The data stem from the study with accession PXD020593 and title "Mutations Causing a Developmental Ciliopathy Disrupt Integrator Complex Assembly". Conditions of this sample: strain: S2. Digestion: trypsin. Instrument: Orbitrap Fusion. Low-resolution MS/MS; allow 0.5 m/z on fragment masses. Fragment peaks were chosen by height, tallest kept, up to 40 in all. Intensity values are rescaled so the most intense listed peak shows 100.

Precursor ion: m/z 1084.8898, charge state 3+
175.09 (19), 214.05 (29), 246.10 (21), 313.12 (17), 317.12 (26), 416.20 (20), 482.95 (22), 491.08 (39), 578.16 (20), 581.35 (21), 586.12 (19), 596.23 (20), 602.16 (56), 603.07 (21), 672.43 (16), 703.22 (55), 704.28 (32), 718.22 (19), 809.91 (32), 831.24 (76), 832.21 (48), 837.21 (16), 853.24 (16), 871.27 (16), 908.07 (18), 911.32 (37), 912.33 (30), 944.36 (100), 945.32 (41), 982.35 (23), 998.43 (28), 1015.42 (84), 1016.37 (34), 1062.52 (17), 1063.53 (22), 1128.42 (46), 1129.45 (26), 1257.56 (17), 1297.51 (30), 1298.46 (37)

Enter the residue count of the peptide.
A total of 29 residues.

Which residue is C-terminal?
It is arginine (R).

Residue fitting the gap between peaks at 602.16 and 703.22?
Between the peaks lies a gap of 101.06, matching threonine (T), for which the residue mass is 101.05.

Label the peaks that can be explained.
y1 +R = 175.09; y2 +A = 246.10; y3 +A = 317.12; y4 +V = 416.20; y6 +GE = 602.16; y7 +T = 703.22; y8 +Q = 831.24; y9 +I = 944.36; y10 +A = 1015.42; y11 +L = 1128.42; y12 +E = 1257.56; y15^2 +PTY = 809.91; y16^2 +S = 853.24; b2 +VN = 214.05; b3 +V = 313.12; b5 +C(+57.02)L = 586.12; b7 +NH = 837.21; b9 +PQ = 1062.52; b10^2 +V = 581.35; b12^2 +LC(+57.02) = 718.22; b16-18^2 = 908.07; b17^2 or y10-17 = 998.43; y6 isotope = 603.07; y7 isotope = 704.28; y8 isotope = 832.21; y9 isotope = 945.32; y10 isotope = 1016.37; y11 isotope = 1129.45

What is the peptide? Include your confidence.
VNVC(+57.02)LNHPQVLC(+57.02)LSPTYELAIQTGEVAAR (very strong, 99%)

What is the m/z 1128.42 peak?
The peak at m/z 1128.42 belongs to y11, i.e. the last 11 residues (LAIQTGEVAAR), charge 1+.